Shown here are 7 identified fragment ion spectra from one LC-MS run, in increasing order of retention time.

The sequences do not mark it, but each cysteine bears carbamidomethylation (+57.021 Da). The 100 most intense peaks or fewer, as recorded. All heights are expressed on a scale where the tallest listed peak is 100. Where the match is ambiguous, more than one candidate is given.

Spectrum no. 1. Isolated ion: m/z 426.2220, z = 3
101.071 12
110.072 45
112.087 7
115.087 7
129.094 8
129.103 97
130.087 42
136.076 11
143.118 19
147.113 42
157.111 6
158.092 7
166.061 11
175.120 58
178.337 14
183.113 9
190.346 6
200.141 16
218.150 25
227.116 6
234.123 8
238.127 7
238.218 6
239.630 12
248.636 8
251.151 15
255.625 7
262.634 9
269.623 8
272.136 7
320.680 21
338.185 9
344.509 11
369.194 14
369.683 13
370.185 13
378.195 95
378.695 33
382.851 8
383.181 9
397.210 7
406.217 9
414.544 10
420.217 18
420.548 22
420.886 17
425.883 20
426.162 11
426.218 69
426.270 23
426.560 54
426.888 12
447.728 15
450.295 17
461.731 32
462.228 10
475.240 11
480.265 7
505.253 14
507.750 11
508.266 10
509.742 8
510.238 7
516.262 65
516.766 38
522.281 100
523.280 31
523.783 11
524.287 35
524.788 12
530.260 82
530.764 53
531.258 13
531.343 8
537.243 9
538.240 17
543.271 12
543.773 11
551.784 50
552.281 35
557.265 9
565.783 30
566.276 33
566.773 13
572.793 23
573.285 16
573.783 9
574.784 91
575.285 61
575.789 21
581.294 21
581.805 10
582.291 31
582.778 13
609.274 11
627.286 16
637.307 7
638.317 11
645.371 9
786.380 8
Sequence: LHRDDREHAK
Confidence: 0.99
Mass error: +0.7 ppm | Bonds covered: 8 of 9 | Measured neutral mass: 1275.644 Da
Fragment annotation:
110.072 immonium H
112.087 immonium R-NH3
129.103 y1-H2O
130.087 y1-NH3
147.113 y1
200.141 y2-H2O
218.150 y2
251.151 b2
272.136 internal RD
320.680 y5++
338.185 y3-NH3
369.194 y6-H2O++
369.683 y6-NH3++
370.185 y6-NH3++ isotope
378.195 y6++
378.695 y6++ isotope
397.210 b6++
420.217 prec-H2O+++
420.548 prec-NH3+++
420.886 prec-NH3+++ isotope
461.731 b7++
462.228 b7++ isotope
505.253 b4-NH3
522.281 b4
523.280 b4 isotope
530.260 b8++
530.764 b8++ isotope
538.240 internal DREH
557.265 b9-NH3++
565.783 b9++
573.285 y9-H2O++
573.783 y9-H2O++ isotope
582.291 y9++
637.307 b5

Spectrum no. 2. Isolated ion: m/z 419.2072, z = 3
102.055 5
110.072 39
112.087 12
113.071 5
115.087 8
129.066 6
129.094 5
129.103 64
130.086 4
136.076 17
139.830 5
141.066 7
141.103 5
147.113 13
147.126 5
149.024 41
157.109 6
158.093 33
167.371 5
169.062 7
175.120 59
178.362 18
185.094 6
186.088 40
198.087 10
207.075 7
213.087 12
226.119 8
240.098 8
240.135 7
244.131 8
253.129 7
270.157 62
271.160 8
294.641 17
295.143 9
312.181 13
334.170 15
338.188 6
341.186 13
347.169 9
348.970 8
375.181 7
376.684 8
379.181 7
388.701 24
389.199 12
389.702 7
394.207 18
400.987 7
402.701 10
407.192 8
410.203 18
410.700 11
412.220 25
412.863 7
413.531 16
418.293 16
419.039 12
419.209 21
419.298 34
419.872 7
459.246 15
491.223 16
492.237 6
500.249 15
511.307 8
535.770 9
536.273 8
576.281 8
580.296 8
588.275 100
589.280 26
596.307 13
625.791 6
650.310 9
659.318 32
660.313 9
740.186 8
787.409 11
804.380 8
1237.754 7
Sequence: NAAPDKAPGSGDR
Confidence: 0.99
Mass error: +3.6 ppm | Bonds covered: 8 of 12 | Measured neutral mass: 1254.600 Da
Fragment annotation:
112.087 immonium R-NH3
157.109 y1-H2O
158.093 a2
169.062 b2-NH3
175.120 y1
186.088 b2
226.119 internal APG
240.098 b3-NH3
240.135 internal AAP
294.641 y6++
295.143 y6++ isotope
341.186 internal PDK
347.169 y3
394.207 y8++
402.701 b9-H2O++
412.220 internal APDK
413.531 prec-NH3+++
419.209 prec+++
491.223 y5
500.249 y10++
535.770 y11++
536.273 y11++ isotope
588.275 y6
589.280 y6 isotope
659.318 y7
787.409 y8

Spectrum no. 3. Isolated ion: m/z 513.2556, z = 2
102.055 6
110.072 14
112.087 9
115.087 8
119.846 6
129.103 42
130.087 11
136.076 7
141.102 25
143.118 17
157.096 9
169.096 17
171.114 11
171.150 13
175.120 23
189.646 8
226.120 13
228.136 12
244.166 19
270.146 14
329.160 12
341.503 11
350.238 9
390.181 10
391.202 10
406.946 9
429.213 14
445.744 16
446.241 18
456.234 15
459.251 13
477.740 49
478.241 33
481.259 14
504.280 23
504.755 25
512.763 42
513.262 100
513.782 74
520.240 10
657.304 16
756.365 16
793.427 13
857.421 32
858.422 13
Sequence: APTVHEM[+15.9949]PK
Confidence: 0.99
Mass error: -4.4 ppm | Bonds covered: 7 of 8 | Measured neutral mass: 1024.497 Da
Fragment annotation:
102.055 immonium E
110.072 immonium H
129.103 y1-H2O
130.087 y1-NH3
141.102 a2
169.096 b2
244.166 y2
270.146 b3
329.160 y5++
391.202 y3
429.213 y7++
445.744 y8-CH4SO++
446.241 y8-CH4SO++ isotope
477.740 y8++
478.241 y8++ isotope
481.259 prec-CH4SO++
513.262 prec++
520.240 y4
657.304 y5
756.365 y6
793.427 y7-CH4SO
857.421 y7
858.422 y7 isotope

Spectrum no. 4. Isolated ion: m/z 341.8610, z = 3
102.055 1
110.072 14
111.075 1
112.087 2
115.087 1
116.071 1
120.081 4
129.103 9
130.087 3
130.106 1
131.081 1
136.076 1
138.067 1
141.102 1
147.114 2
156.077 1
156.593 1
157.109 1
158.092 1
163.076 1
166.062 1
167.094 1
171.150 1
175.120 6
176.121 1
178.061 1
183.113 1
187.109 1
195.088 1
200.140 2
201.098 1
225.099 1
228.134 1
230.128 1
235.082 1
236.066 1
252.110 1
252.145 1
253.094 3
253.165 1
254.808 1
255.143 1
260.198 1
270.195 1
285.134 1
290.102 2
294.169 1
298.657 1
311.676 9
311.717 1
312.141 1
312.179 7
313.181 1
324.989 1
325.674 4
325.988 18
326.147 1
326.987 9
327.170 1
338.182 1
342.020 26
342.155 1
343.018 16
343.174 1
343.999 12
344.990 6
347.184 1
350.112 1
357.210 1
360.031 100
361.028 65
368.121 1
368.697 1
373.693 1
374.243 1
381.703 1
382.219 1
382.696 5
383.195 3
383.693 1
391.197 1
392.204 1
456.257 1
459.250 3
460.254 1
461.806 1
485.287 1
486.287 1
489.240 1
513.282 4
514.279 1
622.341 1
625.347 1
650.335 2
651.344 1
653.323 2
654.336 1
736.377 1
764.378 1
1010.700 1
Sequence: IREGGHNIK
Confidence: 0.90
Mass error: -0.9 ppm | Bonds covered: 7 of 8 | Measured neutral mass: 1022.561 Da
Fragment annotation:
102.055 immonium E
110.072 immonium H
111.075 immonium H isotope
112.087 immonium R-NH3
129.103 y1-H2O
130.087 y1-NH3
130.106 y1-H2O isotope
147.114 y1
253.165 b2-NH3
260.198 y2
270.195 b2
325.674 b6++
368.697 y7-H2O++
373.693 b7-H2O++
374.243 y3
382.696 b7++
383.195 b7++ isotope
383.693 b7++ 2nd isotope
456.257 b4
485.287 a5
486.287 a5 isotope
513.282 b5
622.341 a6
625.347 y6
650.335 b6
651.344 b6 isotope
736.377 y7-H2O
764.378 b7

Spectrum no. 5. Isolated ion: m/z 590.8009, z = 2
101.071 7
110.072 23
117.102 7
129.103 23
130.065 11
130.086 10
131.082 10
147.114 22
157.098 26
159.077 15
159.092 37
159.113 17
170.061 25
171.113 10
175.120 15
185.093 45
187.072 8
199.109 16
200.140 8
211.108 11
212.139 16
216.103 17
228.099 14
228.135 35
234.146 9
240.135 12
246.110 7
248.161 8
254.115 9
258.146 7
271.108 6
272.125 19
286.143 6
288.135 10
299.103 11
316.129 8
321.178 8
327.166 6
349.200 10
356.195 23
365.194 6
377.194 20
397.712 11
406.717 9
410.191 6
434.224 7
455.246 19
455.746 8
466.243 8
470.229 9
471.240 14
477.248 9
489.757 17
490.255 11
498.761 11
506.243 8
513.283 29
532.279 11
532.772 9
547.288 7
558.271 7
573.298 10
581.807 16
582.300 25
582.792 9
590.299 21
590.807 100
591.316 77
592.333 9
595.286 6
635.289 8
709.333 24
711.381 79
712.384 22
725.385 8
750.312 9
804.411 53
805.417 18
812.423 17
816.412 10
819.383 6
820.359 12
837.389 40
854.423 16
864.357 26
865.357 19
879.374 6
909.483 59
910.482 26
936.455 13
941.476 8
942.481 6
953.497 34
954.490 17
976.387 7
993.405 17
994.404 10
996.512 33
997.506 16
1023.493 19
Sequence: SPSPTPTPGPSR
Confidence: 0.99
Mass error: -1.0 ppm | Bonds covered: 7 of 11 | Measured neutral mass: 1179.587 Da
Fragment annotation:
157.098 a2
175.120 y1
185.093 b2
254.115 b3-H2O
272.125 b3
286.143 internal SPT
356.195 y7++
397.712 y8-H2O++
406.717 y8++
455.246 y9++
455.746 y9++ isotope
470.229 b5
489.757 y10-H2O++
490.255 y10-H2O++ isotope
498.761 y10++
513.283 y5
547.288 y11++
581.807 prec-H2O++
582.300 prec-NH3++
590.807 prec++
711.381 y7
712.384 y7 isotope
812.423 y8
909.483 y9
910.482 y9 isotope
996.512 y10

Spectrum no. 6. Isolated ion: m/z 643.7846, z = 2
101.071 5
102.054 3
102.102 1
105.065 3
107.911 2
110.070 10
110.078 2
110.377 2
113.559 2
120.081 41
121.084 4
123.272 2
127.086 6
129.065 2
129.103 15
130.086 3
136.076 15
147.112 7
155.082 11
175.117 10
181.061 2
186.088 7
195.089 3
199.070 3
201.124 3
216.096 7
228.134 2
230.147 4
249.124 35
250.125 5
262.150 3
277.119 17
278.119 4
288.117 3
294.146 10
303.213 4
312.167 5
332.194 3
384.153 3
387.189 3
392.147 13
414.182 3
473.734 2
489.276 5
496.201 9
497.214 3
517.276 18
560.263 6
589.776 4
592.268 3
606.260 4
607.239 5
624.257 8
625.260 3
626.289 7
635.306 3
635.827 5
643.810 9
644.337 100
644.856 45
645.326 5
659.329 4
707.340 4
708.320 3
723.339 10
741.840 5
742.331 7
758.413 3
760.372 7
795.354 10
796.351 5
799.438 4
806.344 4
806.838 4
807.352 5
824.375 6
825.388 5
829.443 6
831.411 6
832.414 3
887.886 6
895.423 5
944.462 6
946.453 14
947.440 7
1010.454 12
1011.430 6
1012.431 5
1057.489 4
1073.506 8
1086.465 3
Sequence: FEDATVQSDM[+15.9949]K
Confidence: 0.99
Mass error: +3.9 ppm | Bonds covered: 8 of 10 | Measured neutral mass: 1285.555 Da
Fragment annotation:
101.071 immonium Q
102.054 immonium E
120.081 immonium F
121.084 immonium F isotope
129.103 y1-H2O
130.086 y1-NH3
147.112 y1
249.124 a2
250.125 a2 isotope
277.119 b2
288.117 internal DAT
294.146 y2
387.189 internal DATV
392.147 b3
496.201 y4
497.214 y9-NH3++
560.263 y5-CH4SO
606.260 y5-H2O
607.239 y5-NH3
624.257 y5
625.260 y5 isotope
659.329 y6-CH4SO
723.339 y6
807.352 y7-NH3
824.375 y7
895.423 y8
1010.454 y9

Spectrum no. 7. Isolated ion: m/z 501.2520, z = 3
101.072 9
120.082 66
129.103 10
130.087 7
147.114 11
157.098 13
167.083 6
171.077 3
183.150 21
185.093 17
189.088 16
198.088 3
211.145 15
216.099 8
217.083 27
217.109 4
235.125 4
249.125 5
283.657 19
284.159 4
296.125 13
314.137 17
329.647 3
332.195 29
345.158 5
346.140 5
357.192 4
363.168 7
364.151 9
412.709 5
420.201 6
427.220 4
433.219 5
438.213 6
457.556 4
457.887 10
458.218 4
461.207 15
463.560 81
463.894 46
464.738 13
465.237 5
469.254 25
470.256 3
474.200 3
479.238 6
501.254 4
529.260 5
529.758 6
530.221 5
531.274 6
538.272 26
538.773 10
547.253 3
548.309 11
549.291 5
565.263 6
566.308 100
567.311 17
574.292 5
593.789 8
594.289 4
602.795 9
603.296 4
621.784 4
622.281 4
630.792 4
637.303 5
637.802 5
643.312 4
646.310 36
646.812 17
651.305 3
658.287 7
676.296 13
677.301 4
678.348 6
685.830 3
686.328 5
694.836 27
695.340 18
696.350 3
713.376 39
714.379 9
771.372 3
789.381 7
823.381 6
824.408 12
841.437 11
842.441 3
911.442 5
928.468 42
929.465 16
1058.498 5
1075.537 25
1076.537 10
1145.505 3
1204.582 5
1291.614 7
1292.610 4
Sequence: LPSEFSQFPHGQK
Confidence: 0.99
Mass error: -1.3 ppm | Bonds covered: 11 of 12 | Measured neutral mass: 1500.734 Da
Fragment annotation:
101.072 immonium Q
120.082 immonium F
129.103 y1-H2O
130.087 y1-NH3
147.114 y1
157.098 internal PS-CO
167.083 internal PS-H2O
183.150 a2
185.093 internal PS
189.088 internal SE-CO
198.088 internal SQ-H2O
211.145 b2
216.099 internal SQ
217.083 internal SE
283.657 y5++
284.159 y5++ isotope
296.125 internal PSE-H2O
314.137 internal PSE
332.195 y3
345.158 internal FSQ-H2O
346.140 internal SEF-H2O
357.192 y6++
363.168 internal FSQ
364.151 internal SEF
412.709 y7-NH3++
420.201 internal PHGQ
427.220 b4
461.207 internal PSEF
463.560 y12+++
463.894 y12+++ isotope
464.738 y8++
465.237 y8++ isotope
469.254 y4
470.256 y4 isotope
501.254 prec+++
529.758 y9-NH3++
538.272 y9++
538.773 y9++ isotope
566.308 y5
567.311 y5 isotope
574.292 b5
593.789 y10-H2O++
594.289 y10-H2O++ isotope
602.795 y10++
603.296 y10++ isotope
637.303 y11-H2O++
637.802 y11-NH3++
643.312 b6-H2O
646.310 y11++
646.812 y11++ isotope
676.296 internal PSEFSQ
677.301 internal PSEFSQ isotope
685.830 y12-H2O++
686.328 y12-NH3++
694.836 y12++
695.340 y12++ isotope
713.376 y6
714.379 y6 isotope
771.372 b7-H2O
789.381 b7
824.408 y7-NH3
841.437 y7
842.441 y7 isotope
911.442 y8-NH3
928.468 y8
929.465 y8 isotope
1075.537 y9
1076.537 y9 isotope
1204.582 y10
1291.614 y11
1292.610 y11 isotope

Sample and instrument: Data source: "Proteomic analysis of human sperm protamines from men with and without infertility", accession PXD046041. The sample was prepared from Homo sapiens. Sample details: material: sperm; extract: acid-extracted protamines, gel bands of protamine 1 and 2. Proteins were digested with trypsin. Spectra were acquired on Orbitrap Fusion Lumos.